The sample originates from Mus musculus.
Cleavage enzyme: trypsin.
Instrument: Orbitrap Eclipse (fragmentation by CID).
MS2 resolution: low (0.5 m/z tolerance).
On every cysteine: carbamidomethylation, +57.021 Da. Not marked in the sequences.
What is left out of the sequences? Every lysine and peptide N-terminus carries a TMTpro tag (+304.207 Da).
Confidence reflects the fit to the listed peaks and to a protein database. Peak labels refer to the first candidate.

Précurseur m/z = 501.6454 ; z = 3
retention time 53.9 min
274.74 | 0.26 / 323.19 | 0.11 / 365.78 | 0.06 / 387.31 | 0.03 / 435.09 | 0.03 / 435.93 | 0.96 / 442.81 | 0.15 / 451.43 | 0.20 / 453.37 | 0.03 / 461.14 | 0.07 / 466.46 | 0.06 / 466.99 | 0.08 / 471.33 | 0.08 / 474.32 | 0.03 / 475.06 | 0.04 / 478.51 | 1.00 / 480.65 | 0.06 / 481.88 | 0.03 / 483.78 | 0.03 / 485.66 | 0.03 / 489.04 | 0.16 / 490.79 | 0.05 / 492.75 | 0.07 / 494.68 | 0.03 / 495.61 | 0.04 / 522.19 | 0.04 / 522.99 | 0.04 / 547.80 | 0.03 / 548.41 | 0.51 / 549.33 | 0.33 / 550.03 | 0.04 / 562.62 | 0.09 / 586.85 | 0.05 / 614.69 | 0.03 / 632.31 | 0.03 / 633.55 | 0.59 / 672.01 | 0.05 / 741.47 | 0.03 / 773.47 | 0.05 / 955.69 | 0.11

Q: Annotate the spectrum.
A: 451.43 y1, 548.41 y2, 274.74 y2^2, 773.47 y5, 387.31 y5^2, 435.93 y6^2, 471.33 y7^2, 562.62 b3, 633.55 b4, 365.78 b5^2, 442.81 b7^2, 955.69 b8, 478.51 b8^2

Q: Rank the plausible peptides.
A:
#1 SAVAPPGAPK | 0.99

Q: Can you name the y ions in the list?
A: y1, y2, y5, y6 and y7.

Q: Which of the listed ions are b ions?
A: b3, b4, b5, b7 and b8.